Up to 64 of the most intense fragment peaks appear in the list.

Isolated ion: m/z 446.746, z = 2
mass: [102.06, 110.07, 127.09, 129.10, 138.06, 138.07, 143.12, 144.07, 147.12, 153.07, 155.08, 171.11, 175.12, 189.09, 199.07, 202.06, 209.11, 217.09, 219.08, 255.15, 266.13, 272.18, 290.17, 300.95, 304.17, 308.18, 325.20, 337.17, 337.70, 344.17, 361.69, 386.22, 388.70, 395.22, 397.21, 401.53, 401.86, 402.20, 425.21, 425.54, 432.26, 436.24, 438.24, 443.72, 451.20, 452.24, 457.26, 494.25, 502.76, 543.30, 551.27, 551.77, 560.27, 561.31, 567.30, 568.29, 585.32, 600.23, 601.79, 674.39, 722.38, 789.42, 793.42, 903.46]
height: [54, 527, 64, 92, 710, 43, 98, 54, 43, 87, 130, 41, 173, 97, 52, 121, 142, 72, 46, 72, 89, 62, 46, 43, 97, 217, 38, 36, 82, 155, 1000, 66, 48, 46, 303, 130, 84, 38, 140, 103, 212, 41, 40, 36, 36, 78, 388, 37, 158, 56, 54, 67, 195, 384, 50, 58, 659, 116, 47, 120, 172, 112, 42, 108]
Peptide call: VAHQANPR
Match confidence: 99%
Next best: none found
PTMs: none
Chemical formula: C37H61N15O11
Intensity explained: 49%
Cleavages seen: 7 of 7
Specificity: one end was not made by the enzyme
Order not fixed by the main ion series: none
Identified fragments:
m/z 361.69: y6^2
m/z 585.32: y5
m/z 110.07: imm H
m/z 457.26: y4
m/z 397.21: y7^2
m/z 308.18: b3
m/z 175.12: y1
m/z 722.38: y6
m/z 209.11: internal AH
m/z 143.12: a2
m/z 266.13: internal HQ
m/z 255.15: y2-NH3
m/z 386.22: y3
m/z 272.18: y2
m/z 568.29: y5-NH3
m/z 388.70: y7-NH3^2
m/z 290.17: b3-H2O
m/z 793.42: y7
m/z 171.11: b2
m/z 436.24: b4
m/z 438.24: precursor-NH3^2
m/z 337.17: internal AHQ

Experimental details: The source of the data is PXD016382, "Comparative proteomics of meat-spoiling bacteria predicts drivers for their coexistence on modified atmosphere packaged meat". Recorded for this sample: material: bacterial cells; medium: meat simulation medium; time: exponential growth phase. Protease for the digest: trypsin. Instrument: Q Exactive HF-X; fragmentation: HCD.